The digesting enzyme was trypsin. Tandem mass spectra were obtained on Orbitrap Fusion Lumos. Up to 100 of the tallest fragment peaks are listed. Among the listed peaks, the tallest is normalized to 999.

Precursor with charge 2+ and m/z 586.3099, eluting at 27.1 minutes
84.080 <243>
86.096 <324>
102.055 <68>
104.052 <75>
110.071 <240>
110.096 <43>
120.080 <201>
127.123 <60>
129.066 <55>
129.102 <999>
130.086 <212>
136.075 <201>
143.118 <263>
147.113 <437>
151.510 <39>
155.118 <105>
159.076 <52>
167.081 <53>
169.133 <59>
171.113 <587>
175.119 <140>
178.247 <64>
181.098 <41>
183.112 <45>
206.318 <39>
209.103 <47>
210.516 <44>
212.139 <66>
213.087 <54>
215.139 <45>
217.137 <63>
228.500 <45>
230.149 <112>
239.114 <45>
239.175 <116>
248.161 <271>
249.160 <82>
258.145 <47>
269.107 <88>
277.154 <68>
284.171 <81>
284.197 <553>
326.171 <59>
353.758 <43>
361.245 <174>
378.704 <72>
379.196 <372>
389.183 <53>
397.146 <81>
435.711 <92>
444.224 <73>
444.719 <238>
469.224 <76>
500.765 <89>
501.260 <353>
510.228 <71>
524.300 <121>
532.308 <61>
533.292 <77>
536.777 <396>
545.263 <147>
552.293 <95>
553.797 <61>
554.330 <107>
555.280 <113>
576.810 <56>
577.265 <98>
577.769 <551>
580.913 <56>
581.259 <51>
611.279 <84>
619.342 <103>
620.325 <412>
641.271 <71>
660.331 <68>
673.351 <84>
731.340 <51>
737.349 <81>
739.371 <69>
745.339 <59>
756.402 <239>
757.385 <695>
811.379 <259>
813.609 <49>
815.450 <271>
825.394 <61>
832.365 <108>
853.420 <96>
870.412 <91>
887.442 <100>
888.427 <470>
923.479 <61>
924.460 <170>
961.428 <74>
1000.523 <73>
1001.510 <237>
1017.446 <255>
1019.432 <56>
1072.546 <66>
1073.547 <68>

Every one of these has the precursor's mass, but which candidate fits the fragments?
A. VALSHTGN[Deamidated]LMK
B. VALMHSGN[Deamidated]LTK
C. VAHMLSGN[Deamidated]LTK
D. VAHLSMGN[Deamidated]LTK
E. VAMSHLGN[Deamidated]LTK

Result: B, VALMHSGN[Deamidated]LTK. The b and y ions that match come to 9 for A, 18 for B, 13 for C, 11 for D and 12 for E.

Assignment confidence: 0.95
Matched peaks: 84.080 Imm-K-NH3; 86.096 Imm-L/I; 104.052 Imm-M; 110.071 Imm-H; 129.102 y1-H2O; 130.086 y1-NH3; 143.118 a2; 147.113 y1; 171.113 b2; 215.139 int LT; 230.149 y2-H2O; 248.161 y2; 258.145 y5-H2O 2+; 269.107 int MH; 284.197 b3; 361.245 y3; 379.196 y7 2+; 397.146 int HSGN[Deamidated]; 435.711 y8-H2O 2+; 444.719 y8 2+; 469.224 int LMHS; 501.260 y9 2+; 524.300 a5; 533.292 y5; 536.777 y10 2+; 552.293 b5; 620.325 y6; 739.371 y7-H2O; 757.385 y7; 811.379 b8; 870.412 y8-H2O; 888.427 y8; 924.460 b9; 1001.510 y9; 1072.546 y10; 1073.547 y10 13C